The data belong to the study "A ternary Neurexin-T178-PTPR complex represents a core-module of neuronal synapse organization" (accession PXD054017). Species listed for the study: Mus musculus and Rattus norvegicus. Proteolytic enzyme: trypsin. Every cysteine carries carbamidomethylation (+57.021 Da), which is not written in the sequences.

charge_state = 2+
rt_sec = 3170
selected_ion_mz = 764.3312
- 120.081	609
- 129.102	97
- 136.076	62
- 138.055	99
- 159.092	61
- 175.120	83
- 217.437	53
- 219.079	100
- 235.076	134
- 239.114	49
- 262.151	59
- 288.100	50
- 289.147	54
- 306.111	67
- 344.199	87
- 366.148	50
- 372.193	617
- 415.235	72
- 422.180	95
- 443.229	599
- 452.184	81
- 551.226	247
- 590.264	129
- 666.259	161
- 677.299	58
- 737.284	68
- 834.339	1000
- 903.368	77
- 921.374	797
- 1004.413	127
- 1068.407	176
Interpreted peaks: 120.081 [F immonium], 175.120 [y(1)+], 219.079 [int AM[Oxidation]], 235.076 [int M[Oxidation]S], 262.151 [y(2)+], 288.100 [int AM[Oxidation]S-H2O], 306.111 [int AM[Oxidation]S], 366.148 [int FAM[Oxidation]], 372.193 [b(3)-NH3+], 422.180 [y(3)+], 443.229 [b(4)-NH3+], 452.184 [y(8)-H2O++], 551.226 [y(4)+], 590.264 [b(5)-NH3+], 666.259 [y(5)+], 677.299 [b(6)-NH3+], 737.284 [y(6)+], 834.339 [y(7)+], 903.368 [y(8)-H2O+], 921.374 [y(8)+], 1004.413 [y(9)-CH4SO+], 1068.407 [y(9)+]
Top candidate: QLFAM[Oxidation]SPADECSR
Reliability: high, 99%
Other contenders: none
Modifications: oxidation on M5
Formula: C62H98N18O23S2
Precursor mass error: -1.0 ppm
Intensity explained: 89%
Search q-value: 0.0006